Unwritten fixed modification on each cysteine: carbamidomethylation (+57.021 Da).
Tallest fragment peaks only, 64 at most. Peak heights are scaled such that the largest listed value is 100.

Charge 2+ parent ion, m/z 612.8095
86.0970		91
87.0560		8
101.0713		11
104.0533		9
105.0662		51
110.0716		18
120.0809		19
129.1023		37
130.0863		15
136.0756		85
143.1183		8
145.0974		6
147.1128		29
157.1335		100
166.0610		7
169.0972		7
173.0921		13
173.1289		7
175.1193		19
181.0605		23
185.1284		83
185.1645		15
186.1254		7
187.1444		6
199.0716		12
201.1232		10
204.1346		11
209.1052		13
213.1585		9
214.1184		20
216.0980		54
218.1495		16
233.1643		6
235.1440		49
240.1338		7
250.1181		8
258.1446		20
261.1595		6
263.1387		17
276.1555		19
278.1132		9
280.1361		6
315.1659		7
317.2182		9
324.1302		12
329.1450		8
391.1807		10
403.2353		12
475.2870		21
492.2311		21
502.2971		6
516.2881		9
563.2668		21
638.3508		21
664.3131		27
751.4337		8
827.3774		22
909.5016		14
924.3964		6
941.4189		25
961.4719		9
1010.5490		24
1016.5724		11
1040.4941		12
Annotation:
y(1)	147.1128
y(2)	276.1555
y(3)	391.1807
y(4)	492.2311
y(5)	563.2668
y(6)	664.3131
y(7)	827.3774
y(8)	941.4189
y(9)	1040.4941
b(2)	185.1284
y(1)-H2O	129.1023
y(1)-NH3	130.0863
y(2)-H2O	258.1446
y(8)-NH3	924.3964
a(2)	157.1335
internal TA-CO	145.0974
internal TA	173.0921
internal LV-CO	185.1645
internal VN-CO	186.1254
internal LV	213.1585
internal VN	214.1184
internal NY-CO	250.1181
internal NY	278.1132
imm. L/I	86.0970
imm. N	87.0560
imm. Y	136.0756
Candidate: ALVNYTATDEK
How sure: confident
PTMs: none; Formula: C53H85N13O20; Calculated mass: 1223.6034 Da; Precursor error: +0.9 ppm; Intensity explained: 56%; Bond coverage: 9 of 10; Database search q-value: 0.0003; Neutral mass: 1223.604 Da; Stretches of unproven order: A1-L2
Apparently also in the isolation window: SQTGTLYGTVAK [z=2] - b(2) 216.0980, y(2) 218.1495, y(3) 317.2182, y(5) 475.2870, y(6) 638.3508, y(7) 751.4337, y(9) 909.5016, y(10) 1010.5490

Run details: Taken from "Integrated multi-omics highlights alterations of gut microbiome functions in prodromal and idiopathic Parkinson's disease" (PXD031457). Recorded for this sample: organism: human gut metagenome; material: feces. The proteins were cleaved with trypsin. The peptides were measured on Q Exactive HF.